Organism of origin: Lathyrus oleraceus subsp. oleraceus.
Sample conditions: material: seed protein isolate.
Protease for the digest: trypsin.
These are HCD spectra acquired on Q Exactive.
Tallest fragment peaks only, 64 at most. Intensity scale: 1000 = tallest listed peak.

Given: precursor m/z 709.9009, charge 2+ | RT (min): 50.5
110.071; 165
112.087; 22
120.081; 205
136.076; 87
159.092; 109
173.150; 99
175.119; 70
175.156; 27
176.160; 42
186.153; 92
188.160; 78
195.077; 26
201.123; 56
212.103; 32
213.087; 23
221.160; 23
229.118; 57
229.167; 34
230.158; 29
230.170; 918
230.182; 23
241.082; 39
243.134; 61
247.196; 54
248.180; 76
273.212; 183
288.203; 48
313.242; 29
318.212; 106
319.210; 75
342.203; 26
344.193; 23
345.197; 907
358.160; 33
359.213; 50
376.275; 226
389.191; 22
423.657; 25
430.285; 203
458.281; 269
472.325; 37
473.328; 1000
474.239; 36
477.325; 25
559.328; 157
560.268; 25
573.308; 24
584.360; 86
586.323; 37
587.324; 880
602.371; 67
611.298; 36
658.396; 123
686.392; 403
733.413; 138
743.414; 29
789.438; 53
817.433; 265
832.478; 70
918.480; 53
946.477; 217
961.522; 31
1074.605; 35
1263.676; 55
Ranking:
1) (tmt)-DIEVMEPK(tmt), probability 99%
Modifications: a TMT 6/10/11-plex tag on the N-terminus and a TMT 6/10/11-plex tag on K8
Elemental formula: C57[13C]8H109N11[15N]2O19S
Monoisotopic mass: 1417.7892 Da
Error: -1.4 ppm
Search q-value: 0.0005
Protein match: 26S proteasome non-ATPase regulatory subunit 2 homolog (KIW84_073756, A0A9D4VQC8)
Taxon: Pisum sativum
Measured neutral mass: 1417.787 Da
Order taken from the database: none
Interpreted peaks: 201.123 [internal EV-28]; 229.118 [internal EV]; 230.170 [cleaved tag]; 243.134 [internal IE]; 342.203 [internal IEV]; 345.197 [b1]; 376.275 [y1]; 430.285 [a2]; 458.281 [b2]; 473.328 [y2]; 559.328 [a3]; 584.360 [y3-18]; 587.324 [b3]; 602.371 [y3]; 658.396 [a4]; 686.392 [b4]; 733.413 [y4]; 789.438 [a5]; 817.433 [b5]; 832.478 [y5]; 918.480 [a6]; 946.477 [b6]; 961.522 [y6]; 1074.605 [y7]